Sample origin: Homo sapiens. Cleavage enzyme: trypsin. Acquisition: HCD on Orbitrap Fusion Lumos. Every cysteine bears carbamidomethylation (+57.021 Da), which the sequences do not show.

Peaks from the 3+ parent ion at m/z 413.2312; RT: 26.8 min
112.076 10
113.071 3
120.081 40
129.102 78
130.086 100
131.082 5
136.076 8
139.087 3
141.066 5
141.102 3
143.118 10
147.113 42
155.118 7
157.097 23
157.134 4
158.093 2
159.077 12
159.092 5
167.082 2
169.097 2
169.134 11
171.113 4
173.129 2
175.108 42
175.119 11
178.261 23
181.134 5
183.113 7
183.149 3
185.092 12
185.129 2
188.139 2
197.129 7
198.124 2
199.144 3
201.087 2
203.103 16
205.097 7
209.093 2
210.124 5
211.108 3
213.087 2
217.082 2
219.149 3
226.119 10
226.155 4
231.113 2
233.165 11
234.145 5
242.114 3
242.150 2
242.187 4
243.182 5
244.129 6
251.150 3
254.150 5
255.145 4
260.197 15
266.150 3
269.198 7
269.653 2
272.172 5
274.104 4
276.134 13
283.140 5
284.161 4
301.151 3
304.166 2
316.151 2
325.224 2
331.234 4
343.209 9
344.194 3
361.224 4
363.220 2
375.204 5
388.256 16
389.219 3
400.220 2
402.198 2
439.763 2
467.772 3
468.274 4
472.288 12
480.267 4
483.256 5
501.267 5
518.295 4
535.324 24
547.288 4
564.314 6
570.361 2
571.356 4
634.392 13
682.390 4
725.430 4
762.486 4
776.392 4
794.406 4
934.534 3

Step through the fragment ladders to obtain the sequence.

From precursor m/z 413.2312 and charge 3+, the neutral mass comes to 1236.672 Da.

Reading from the C-terminal end, the y series starts at water plus a proton (19.018):
y1 147.113: +128.095 = K
y2 260.197: +113.084 = L/I
y3 331.234: +71.037 = A
y4 388.256: +57.022 = G
y5 535.324: +147.068 = F
y6 634.392: +99.068 = V
y7 762.486: +128.094 = K
y9 934.534: +172.048 = possibly D + G (order not shown)
Subtracting the last y ion from MH+: 303.15 = possibly M(+15.99) + R (order not shown)

From these steps alone: (303.15 Da)(172.048 Da)KVFGALK. I and L are not distinguished.

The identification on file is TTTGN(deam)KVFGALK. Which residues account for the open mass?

The gap of 303.15 is TTT, calculated 303.143.
The gap of 172.048 is GN(deam), calculated 172.048.
Peptide mass: 1236.671 Da (calculated).

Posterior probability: 95%
Matched peaks:
ion	m/z
y(1)	147.113
y(2)	260.197
y(3)	331.234
y(4)	388.256
y(5)	535.324
y(6)	634.392
y(7)	762.486
y(9)	934.534
y(9)++	467.772
y(10)++	518.295
b(2)	203.103
y(1)-H2O	129.102
y(1)-NH3	130.086
y(2)-H2O	242.187
b(2)-H2O	185.092
a(2)	175.108
internal-TG-CO	131.082
internal-TG-H2O	141.066
internal-AL-CO	157.134
internal-TG	159.077
internal-AL	185.129
internal-FG	205.097
internal-GAL	242.150
internal-N(deam)K	244.129
internal-TGN(deam)	274.104
internal-FGA	276.134
internal-GN(deam)K	301.151
internal-VFG	304.166
internal-VFGA	375.204
internal-FGAL	389.219
internal-GN(deam)KV	400.220
internal-TGN(deam)K	402.198
F immonium	120.081